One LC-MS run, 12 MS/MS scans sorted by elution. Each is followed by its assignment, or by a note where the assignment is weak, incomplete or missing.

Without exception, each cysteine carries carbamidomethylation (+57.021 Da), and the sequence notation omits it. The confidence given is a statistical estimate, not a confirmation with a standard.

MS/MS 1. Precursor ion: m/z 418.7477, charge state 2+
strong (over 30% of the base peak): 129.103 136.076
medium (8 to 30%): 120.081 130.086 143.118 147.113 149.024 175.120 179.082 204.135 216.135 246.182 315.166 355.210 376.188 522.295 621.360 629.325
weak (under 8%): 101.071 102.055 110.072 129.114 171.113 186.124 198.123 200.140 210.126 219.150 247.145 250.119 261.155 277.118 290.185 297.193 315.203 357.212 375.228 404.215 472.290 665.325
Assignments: 102.055 = imm. E | 120.081 = imm. F | 129.103 = y1-H2O | 130.086 = y1-NH3 | 147.113 = y1 | 198.123 = b2-H2O | 216.135 = b2 | 246.182 = y2 | 297.193 = b3-H2O | 315.203 = b3 | 357.212 = y3-H2O | 375.228 = y3 | 376.188 = VFE internal | 522.295 = y4 | 621.360 = y5
Possible sequences:
1. SKVFEVK - 0.90
Protein: Anaerobic nitric oxide reductase flavorubredoxin (FlRd) (FlavoRb) (norV, Q18B19)

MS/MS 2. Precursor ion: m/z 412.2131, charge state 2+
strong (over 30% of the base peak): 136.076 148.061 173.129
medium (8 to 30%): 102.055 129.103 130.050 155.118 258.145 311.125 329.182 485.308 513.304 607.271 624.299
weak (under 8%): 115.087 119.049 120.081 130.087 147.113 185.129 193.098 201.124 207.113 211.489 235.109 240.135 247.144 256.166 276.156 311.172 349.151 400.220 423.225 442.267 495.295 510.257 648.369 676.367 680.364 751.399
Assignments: 102.055 = a1 | 129.103 = y1-H2O | 130.087 = y1-NH3 | 136.076 = imm. Y | 147.113 = y1 | 256.166 = ALA internal | 510.257 = y4 | 676.367 = y6-H2O
Possible sequences:
1. EALAEYK - 0.25
2. FVSDVEK - 0.05
3. another sequence or form - 0.70

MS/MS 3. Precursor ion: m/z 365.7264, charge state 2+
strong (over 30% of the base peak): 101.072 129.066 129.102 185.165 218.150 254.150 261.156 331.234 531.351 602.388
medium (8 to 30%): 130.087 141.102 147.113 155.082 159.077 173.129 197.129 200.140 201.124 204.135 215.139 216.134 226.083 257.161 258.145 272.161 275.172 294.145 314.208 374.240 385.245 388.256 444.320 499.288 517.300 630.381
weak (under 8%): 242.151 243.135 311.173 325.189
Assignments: 101.072 = a2 | 129.066 = b2 | 129.102 = y1-H2O | 130.087 = y1-NH3 | 147.113 = y1 | 159.077 = AS internal | 200.140 = y2-H2O | 201.124 = y2-NH3 | 218.150 = y2 | 254.150 = ASI-H2O internal | 272.161 = ASI internal | 314.208 = y3-NH3 | 331.234 = y3 | 385.245 = ASII internal | 444.320 = y4 | 531.351 = y5 | 602.388 = y6
Possible sequences:
1. GAASIIAK - 0.98
Protein: Large ribosomal subunit protein uL22 (rplV, Q18CG1)

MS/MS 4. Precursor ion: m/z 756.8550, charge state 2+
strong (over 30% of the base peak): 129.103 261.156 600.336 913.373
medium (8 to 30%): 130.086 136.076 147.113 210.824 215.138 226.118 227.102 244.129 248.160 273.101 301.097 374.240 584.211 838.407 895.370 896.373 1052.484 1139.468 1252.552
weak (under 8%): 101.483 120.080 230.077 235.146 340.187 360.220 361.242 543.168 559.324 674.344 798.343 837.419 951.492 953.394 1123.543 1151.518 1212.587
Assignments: none
Possible sequences: unidentified

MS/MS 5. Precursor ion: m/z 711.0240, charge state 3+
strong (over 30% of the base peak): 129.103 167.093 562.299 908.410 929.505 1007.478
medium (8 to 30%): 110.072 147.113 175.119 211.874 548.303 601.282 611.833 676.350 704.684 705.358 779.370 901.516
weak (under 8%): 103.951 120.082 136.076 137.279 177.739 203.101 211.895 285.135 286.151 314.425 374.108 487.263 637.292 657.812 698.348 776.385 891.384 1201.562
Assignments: none
Possible sequences: not identified

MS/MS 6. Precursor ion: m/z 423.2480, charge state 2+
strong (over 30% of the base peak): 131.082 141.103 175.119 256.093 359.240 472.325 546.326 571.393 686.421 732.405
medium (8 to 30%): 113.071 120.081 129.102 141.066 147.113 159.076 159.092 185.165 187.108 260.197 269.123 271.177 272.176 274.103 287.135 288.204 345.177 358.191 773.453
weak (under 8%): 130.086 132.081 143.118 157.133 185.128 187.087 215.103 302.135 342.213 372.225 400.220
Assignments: 131.082 = a2 | 141.066 = b2-H2O | 157.133 = LA-CO internal | 159.076 = b2 | 175.119 = y1 | 185.128 = LA internal | 187.108 = DV-CO internal | 215.103 = DV internal | 256.093 = b3-H2O | 271.177 = y2-NH3 | 274.103 = b3 | 288.204 = y2 | 302.135 = SDV internal | 342.213 = y3-NH3 | 359.240 = y3 | 472.325 = y4 | 571.393 = y5 | 686.421 = y6 | 773.453 = y7
Possible sequences:
1. ASDVLAIR selected as M+1 - 0.90

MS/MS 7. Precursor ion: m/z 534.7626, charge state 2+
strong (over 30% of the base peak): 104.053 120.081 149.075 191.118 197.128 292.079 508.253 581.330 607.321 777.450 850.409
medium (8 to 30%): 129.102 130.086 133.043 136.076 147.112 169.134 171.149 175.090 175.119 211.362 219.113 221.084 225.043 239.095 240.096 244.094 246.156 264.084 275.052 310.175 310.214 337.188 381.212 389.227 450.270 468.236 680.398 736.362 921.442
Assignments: 120.081 = imm. F | 175.119 = y1 | 191.118 = a2 | 219.113 = b2 | 508.253 = y4 | 607.321 = y5 | 736.362 = y6 | 850.409 = y7 | 921.442 = y8
Possible sequences:
1. FANEVFADR - 0.90
Protein: 5-oxoprolinase subunit A (pxpA, Q18BQ3)
Probably mixed in: MCPVISAYK (2+, m/z 534.76): 147.112 = y1 | 292.079 = b2 | 310.175 = y2 | 381.212 = y3 | 581.330 = y5 | 680.398 = y6 | 777.450 = y7

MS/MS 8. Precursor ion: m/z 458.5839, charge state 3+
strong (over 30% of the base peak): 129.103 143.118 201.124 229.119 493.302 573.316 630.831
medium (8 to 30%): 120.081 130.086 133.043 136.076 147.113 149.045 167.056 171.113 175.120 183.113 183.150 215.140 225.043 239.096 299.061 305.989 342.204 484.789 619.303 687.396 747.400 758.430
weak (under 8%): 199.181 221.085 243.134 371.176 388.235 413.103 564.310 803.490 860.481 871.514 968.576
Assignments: 133.043 = imm. C(cam) | 136.076 = imm. Y | 175.120 = y1 | 201.124 = a2 | 229.119 = b2 | 371.176 = CPL internal | 388.235 = y6²⁺ | 484.789 = y8-NH3²⁺ | 493.302 = y8²⁺ | 573.316 = y9²⁺ | 630.831 = y10²⁺ | 687.396 = y5-NH3 | 758.430 = y6-NH3 | 871.514 = y7-NH3 | 968.576 = y8-NH3
Possible sequences:
1. LDCPLAIRYPR - 0.95
Protein: 1-deoxy-D-xylulose-5-phosphate synthase (dxs, Q18B68)

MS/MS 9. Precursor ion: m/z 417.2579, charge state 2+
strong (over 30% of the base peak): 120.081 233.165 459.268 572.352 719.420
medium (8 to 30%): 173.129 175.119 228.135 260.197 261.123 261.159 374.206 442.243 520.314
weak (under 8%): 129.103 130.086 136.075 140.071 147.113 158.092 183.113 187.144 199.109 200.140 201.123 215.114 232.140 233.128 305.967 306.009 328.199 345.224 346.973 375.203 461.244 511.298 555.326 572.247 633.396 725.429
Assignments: 120.081 = imm. F | 158.092 = y1-NH3 | 175.119 = y1 | 200.140 = IN-CO internal | 215.114 = y2-NH3 | 228.135 = IN internal | 232.140 = y2 | 233.165 = a2 | 261.159 = b2 | 328.199 = y3-NH3 | 345.224 = y3 | 375.203 = FIN internal | 442.243 = y4-NH3 | 459.268 = y4 | 555.326 = y5-NH3 | 572.352 = y5 | 719.420 = y6
Possible sequences:
1. LFINIGR selected as M+1 - 0.90

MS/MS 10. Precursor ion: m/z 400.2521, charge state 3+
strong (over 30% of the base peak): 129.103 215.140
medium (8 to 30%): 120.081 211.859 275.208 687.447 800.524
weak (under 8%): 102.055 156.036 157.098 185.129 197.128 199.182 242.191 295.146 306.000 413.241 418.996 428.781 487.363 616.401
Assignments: 102.055 = imm. E | 129.103 = a2 | 157.098 = b2 | 185.129 = LA internal | 275.208 = y2 | 413.241 = LAEV internal | 487.363 = y4 | 616.401 = y5 | 687.447 = y6 | 800.524 = y7
Possible sequences:
1. GVEILAEVIKK - 0.95
Protein: Pyridoxal phosphate-dependent transferase (CD630_24240, Q182A9)

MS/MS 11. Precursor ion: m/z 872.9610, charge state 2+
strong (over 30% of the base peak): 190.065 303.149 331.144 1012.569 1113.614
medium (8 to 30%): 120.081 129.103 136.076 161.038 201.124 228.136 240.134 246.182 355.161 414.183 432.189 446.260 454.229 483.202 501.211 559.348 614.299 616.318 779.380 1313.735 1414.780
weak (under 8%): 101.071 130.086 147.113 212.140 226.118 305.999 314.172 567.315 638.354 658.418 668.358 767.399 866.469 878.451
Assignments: none
Possible sequences: no peptide assigned

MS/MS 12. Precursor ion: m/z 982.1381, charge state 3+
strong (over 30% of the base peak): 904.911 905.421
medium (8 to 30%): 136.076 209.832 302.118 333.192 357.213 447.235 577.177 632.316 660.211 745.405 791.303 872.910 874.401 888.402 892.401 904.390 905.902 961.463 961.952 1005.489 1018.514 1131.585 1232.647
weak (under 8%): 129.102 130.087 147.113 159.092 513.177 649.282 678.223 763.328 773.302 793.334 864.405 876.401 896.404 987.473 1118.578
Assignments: none
Possible sequences: unknown

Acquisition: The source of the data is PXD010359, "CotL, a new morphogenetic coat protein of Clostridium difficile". Sample source (organism): Clostridioides difficile 630. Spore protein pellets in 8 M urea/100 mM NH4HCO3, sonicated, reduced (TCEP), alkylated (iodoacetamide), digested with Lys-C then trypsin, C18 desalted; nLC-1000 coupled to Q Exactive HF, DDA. Experimental condition: strain: 630; material: spores; extract: total spore proteins, urea 8 M. Proteolysis was carried out with trypsin. Spectra were acquired by HCD fragmentation; the instrument was Q Exactive HF.